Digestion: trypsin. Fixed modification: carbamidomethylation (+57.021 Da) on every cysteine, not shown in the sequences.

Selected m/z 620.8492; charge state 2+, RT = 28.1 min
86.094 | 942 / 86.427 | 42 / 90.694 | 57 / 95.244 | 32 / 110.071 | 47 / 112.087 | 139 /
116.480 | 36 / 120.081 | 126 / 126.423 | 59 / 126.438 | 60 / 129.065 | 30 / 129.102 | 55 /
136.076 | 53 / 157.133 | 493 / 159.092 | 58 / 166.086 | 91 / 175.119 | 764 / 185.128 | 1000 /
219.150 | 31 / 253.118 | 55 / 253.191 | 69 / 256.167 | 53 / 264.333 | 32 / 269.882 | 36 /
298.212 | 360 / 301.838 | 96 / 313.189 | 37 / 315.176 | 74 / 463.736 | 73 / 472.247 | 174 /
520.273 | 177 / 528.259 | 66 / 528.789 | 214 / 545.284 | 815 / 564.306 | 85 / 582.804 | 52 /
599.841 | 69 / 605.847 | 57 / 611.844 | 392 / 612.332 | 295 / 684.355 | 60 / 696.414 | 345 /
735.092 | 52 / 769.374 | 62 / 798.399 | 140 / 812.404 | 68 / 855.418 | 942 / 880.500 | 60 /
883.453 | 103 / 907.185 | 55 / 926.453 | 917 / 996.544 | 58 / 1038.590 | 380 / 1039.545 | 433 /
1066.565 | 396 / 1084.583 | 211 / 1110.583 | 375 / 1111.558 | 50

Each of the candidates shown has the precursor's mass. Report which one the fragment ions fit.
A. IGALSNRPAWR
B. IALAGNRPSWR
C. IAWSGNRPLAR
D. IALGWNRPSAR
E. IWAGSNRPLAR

Result: B, IALAGNRPSWR. b and y ion matches: 4 for A, 9 for B, 5 for C, 7 for D and 3 for E.

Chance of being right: 0.99
Annotated peaks:
  86.094 immonium L/I
  112.087 immonium R-NH3
  129.065 internal AG
  157.133 a2
  159.092 immonium W
  175.119 y1
  185.128 b2
  256.167 internal ALA
  298.212 b3
  313.189 internal ALAG
  463.736 y8-NH3 2+
  472.247 y8 2+
  520.273 y9-NH3 2+
  528.259 y4-NH3
  528.789 y9 2+
  545.284 y4
  564.306 y10 2+
  611.844 parent-H2O 2+
  612.332 parent-NH3 2+
  684.355 y5-NH3
  696.414 b7
  798.399 y6-NH3
  855.418 y7-NH3
  880.500 b9
  926.453 y8-NH3
  1039.545 y9-NH3
  1110.583 y10-NH3